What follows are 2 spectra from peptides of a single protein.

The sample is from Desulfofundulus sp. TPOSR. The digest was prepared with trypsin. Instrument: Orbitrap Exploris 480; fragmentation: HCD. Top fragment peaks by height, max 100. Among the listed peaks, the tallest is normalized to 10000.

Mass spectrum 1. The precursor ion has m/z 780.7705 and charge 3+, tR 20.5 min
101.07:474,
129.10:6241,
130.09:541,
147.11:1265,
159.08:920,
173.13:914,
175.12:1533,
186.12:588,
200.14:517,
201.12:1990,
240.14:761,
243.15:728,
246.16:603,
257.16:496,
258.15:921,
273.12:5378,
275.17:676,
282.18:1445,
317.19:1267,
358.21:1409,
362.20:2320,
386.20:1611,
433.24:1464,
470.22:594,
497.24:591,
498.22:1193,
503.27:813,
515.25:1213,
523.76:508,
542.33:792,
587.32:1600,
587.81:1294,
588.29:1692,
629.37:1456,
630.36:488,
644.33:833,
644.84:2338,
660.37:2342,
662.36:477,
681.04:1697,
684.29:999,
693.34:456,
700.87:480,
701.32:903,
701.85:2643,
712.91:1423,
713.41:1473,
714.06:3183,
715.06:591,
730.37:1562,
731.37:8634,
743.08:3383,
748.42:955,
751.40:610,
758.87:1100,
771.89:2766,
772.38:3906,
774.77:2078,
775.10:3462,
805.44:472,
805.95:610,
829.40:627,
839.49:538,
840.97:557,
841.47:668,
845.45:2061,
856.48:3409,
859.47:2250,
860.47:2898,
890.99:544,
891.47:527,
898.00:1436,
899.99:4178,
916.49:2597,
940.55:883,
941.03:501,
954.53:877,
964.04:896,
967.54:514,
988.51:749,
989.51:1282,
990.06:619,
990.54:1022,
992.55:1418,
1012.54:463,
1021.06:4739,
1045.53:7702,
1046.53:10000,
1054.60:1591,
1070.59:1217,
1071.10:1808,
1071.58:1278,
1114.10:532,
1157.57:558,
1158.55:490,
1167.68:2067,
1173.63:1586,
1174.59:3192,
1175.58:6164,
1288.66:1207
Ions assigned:
147.11 → y1 +K
275.17 → y2 +Q
362.20 → y3 +S
433.24 → y4 +A
660.37 → y7 +GGI
845.45 → y9 +NA
916.49 → y10 +A
1045.53 → y11 +E
1173.63 → y12 +K
587.32 → y12++
700.87 → y15++ +GGI
751.40 → y16++ +T
856.48 → y18++ +PL
899.99 → y19++ +S
964.04 → y20++ +K
992.55 → y21++ +G
1021.06 → y22++ +G
681.04 → y22+++
1070.59 → y23++ +V
714.06 → y23+++
1114.10 → y24++ +S
743.08 → y24+++
201.12 → b2 +LS
542.33 → b6
629.37 → b7 +S
940.55 → b10 +PLT
1054.60 → b12 +GG
1167.68 → b13 +I
712.91 → b15++ +KE
748.42 → b16++ +A
840.97 → b18++ +NA
898.00 → b20++ +GG
954.53 → b21++ +I
990.06 → b22++ +A
129.10 → y1-H2O
130.09 → y1-NH3
257.16 → y2-H2O
258.15 → y2-NH3
890.99 → y19-H2O++
891.47 → y19-NH3++
1012.54 → y22-NH3++
282.18 → b3-H2O
860.47 → b19-H2O++
173.13 → a2
774.77 → p-H2O+++
775.10 → p-NH3+++
159.08 → int TG
186.12 → int GK
243.15 → int GGK
101.07 → Q immonium
713.41 → b15++ 13C
841.47 → b18++ 13C
1046.53 → y11 13C
1071.10 → y23++ 13C
Suggested sequence: LSVGGKSPLTGGIKEANAGGIASQK 0.99

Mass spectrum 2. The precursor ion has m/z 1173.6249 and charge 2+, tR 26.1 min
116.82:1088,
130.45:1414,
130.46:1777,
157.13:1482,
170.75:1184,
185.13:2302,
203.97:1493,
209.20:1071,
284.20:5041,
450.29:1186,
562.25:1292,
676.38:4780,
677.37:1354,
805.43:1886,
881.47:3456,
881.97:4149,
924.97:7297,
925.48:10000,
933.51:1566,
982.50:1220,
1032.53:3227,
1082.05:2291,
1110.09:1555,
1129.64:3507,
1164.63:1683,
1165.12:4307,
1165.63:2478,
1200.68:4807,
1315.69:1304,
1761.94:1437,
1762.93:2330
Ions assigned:
450.29 → y3 +RFK
676.38 → y5 +PE
805.43 → y6 +E
933.51 → y7 +K
1129.64 → y9 +PV
1200.68 → y10 +A
1315.69 → y11 +D
1761.94 → y15
881.47 → y15++
924.97 → y16++ +S
982.50 → y17++ +D
185.13 → b2 +AI
284.20 → b3 +V
157.13 → a2
1164.63 → p-H2O++
1165.12 → p-NH3++
562.25 → int PTTFD
881.97 → y15++ 13C
925.48 → y16++ 13C
Suggested sequence: AIVVDSPTTFDAPVKEPERFK 0.99

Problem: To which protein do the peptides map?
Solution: Aldehyde:ferredoxin oxidoreductase (SAMN02745219_01163, A0A1M6EA57, Desulfofundulus thermosubterraneus).

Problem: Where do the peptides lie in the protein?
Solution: LSVGGKSPLTGGIKEANAGGIASQK (72-96), AIVVDSPTTFDAPVKEPERFK (201-221).

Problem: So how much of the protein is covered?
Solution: 46 of 576 residues; coverage 8%.